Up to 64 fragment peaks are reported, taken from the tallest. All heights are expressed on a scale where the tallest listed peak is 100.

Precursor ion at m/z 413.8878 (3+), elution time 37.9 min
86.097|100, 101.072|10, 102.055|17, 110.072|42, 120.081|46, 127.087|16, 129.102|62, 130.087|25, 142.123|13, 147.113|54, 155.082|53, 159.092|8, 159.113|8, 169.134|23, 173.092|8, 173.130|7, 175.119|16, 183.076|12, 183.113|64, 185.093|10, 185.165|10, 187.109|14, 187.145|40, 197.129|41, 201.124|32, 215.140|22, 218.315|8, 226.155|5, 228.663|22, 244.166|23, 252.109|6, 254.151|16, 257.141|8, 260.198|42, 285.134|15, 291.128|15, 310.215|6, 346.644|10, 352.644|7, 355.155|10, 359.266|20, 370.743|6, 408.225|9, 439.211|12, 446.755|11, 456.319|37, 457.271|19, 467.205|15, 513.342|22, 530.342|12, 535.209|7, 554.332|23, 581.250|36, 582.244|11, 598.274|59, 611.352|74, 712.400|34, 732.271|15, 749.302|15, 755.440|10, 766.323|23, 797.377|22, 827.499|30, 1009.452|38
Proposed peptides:
1. EAFHNQGPVIK [99%]
Mods: none
Mass error: +0.6 ppm
Measured neutral mass: 1238.642 Da
Stretches of unproven order: E1-F3, N5-Q6
Identified fragments:
86.097 imm L/I
129.102 y(1)-H2O
147.113 y(1)
120.081 imm F
260.198 y(2)
110.072 imm H
456.319 y(4)
581.250 b(5)-H2O
130.087 y(1)-NH3
766.323 b(7)-H2O
513.342 y(5)
228.663 y(4) 2+
359.266 y(3)
102.055 a(1)
254.151 int GPV
291.128 b(5)-H2O 2+
467.205 b(4)-H2O
183.076 b(2)-H2O
446.755 y(8) 2+
101.072 imm Q
355.155 b(6)-H2O 2+
755.440 y(7)
173.092 a(2)
310.215 int PVI

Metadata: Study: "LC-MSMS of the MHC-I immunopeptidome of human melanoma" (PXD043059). The sample was taken from Homo sapiens. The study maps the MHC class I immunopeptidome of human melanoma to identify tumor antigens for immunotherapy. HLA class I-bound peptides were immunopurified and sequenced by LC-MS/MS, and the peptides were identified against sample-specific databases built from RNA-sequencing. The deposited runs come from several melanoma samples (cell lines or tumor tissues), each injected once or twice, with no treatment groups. Sample conditions: extract: MHC class I immunoprecipitated peptides. Keep in mind that nobody digested this sample with a protease before measuring it. Mass spectrometer used: orbitrap.